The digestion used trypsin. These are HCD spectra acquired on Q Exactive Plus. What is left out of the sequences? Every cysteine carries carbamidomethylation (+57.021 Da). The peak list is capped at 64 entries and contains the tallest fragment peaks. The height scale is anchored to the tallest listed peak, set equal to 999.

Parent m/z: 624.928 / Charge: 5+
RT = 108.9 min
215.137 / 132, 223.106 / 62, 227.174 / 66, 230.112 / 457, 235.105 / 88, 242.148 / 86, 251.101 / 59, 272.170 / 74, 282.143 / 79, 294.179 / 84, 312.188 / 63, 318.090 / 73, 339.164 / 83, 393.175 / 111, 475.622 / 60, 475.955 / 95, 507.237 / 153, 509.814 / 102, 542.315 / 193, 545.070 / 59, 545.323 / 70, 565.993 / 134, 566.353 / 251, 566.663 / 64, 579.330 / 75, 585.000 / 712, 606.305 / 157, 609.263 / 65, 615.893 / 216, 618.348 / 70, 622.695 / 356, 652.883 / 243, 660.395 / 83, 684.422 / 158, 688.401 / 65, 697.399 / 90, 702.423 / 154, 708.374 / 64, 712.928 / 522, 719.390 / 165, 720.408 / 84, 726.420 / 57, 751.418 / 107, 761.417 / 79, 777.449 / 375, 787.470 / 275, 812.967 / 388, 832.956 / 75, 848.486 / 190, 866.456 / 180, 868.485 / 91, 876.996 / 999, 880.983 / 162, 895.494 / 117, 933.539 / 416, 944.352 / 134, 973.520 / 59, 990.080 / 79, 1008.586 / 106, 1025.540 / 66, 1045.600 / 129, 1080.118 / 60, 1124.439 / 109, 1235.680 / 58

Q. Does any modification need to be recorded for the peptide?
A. No, nothing to report.

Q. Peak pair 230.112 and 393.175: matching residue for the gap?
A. That is a gap of 163.063, so it matches tyrosine (Y) (residue mass 163.063).

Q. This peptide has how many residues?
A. A total of 28 residues.

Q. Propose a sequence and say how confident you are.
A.
  TQYSFSDDPTLLGAAEGHVLHVRQLLPR, 99%

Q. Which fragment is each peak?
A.
- 272.170: y2
- 509.814: y8^2+
- 566.353: y9^2+
- 615.893: y10^2+
- 684.422: y11^2+
- 712.928: y12^2+
- 475.622: y12^3+
- 777.449: y13^2+
- 812.967: y14^2+
- 542.315: y14^3+
- 848.486: y15^2+
- 565.993: y15^3+
- 876.996: y16^2+
- 585.000: y16^3+
- 933.539: y17^2+
- 622.695: y17^3+
- 990.080: y18^2+
- 660.395: y18^3+
- 726.420: y20^3+
- 230.112: b2
- 393.175: b3
- 944.352: b8
- 868.485: y16-17^2+
- 1080.118: y20-18^2+
- 609.263: b5-18
- 1124.439: b10-18
- 215.137: internal-TL
- 223.106: internal-YS-28
- 227.174: internal-LL
- 235.105: internal-SF
- 242.148: internal-QL
- 251.101: internal-YS
- 294.179: internal-PTL-18
- 312.188: internal-PTL
- 318.090: internal-SDD
- 475.955: y12^3+ isotope

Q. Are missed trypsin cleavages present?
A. The enzyme failed to cut after R23, giving a count of 1.